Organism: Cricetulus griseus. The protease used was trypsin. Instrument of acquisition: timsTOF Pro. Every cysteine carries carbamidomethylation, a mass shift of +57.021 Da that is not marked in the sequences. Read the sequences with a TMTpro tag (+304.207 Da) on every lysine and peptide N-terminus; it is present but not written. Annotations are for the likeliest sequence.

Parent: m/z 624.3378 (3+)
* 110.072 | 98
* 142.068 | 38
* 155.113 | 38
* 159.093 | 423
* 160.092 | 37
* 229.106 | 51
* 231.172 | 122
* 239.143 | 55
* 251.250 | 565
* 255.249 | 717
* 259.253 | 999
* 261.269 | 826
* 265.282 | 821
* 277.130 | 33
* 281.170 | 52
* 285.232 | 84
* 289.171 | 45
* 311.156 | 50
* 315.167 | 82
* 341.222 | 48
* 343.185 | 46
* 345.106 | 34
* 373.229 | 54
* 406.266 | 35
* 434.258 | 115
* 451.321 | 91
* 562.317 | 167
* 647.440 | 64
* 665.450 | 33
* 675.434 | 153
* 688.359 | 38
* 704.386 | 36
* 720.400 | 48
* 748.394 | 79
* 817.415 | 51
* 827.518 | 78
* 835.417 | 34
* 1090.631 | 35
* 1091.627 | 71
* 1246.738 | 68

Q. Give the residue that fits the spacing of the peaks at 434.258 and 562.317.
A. Gap of 128.059 observed, consistent with residue mass 128.059 for glutamine (Q).

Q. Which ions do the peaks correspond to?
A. 159.093 is Imm-W, 406.266 is a1, 434.258 is b1, 451.321 is y1, 562.317 is b2, 647.440 is y3-H2O, 665.450 is y3, 720.400 is a3, 748.394 is b3, 817.415 is b4-H2O, 835.417 is b4

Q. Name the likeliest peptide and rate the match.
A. EQWSNCPTIK
P(correct): 99%
Runners-up: -

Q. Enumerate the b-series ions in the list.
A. b1, b2, b3 and b4.

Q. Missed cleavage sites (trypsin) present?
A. None.

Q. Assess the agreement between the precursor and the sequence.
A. Theoretical m/z = 624.3374, thus error = +0.6 ppm.

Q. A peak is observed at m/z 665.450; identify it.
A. m/z: 665.450 | Ion: y3 | Description: the last 3 residues (TIK), charge 1+